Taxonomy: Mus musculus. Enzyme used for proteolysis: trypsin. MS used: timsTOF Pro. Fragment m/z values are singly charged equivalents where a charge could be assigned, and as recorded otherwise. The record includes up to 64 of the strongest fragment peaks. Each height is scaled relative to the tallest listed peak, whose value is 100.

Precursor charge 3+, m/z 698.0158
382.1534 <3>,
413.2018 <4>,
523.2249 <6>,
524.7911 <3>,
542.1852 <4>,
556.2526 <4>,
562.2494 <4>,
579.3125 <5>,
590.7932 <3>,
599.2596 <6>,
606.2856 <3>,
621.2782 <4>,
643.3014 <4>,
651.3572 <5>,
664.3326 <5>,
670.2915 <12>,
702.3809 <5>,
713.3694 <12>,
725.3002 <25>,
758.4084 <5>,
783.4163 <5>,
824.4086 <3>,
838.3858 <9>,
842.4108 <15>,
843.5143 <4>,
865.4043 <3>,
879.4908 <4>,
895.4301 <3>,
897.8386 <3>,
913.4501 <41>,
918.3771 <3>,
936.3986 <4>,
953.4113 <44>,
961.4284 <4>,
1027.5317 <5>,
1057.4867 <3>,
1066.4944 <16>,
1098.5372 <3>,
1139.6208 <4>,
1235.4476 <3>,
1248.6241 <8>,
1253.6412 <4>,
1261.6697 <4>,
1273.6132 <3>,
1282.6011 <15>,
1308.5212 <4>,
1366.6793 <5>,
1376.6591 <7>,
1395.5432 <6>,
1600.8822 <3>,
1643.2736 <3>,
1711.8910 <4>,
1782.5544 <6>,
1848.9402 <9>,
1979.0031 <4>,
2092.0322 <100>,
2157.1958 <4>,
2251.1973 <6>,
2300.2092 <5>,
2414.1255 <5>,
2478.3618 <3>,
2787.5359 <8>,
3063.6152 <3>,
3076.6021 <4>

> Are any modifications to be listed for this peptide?
Yes. To report: carbamidomethylation on C4.

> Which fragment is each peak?
2092.0322 precursor; 953.4113 b8; 913.4501 y8; 725.3002 b6; 1066.4944 b9; 842.4108 y7; 713.3694 y6; 838.3858 b7; 1848.9402 y16; 1139.6208 y10; 413.2018 y7-NH3++; 1711.8910 y15; 824.4086 y7-H2O; 895.4301 y8-H2O

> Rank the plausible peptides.
DQHC[Carbamidomethyl]IALDLIAEANHFPK [almost certain, 99%]

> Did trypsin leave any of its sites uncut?
It has none.

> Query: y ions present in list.
y6, y7, y8, y10, y15 and y16.

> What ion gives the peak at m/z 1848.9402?
The annotation at m/z 1848.9402 is y16, which stands for the last 16 residues (HCIALDLIAEANHFPK), charge 1+.

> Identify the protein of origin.
Protein arginine N-methyltransferase 9 (Prmt9, Q3U3W5), residues 614 to 631.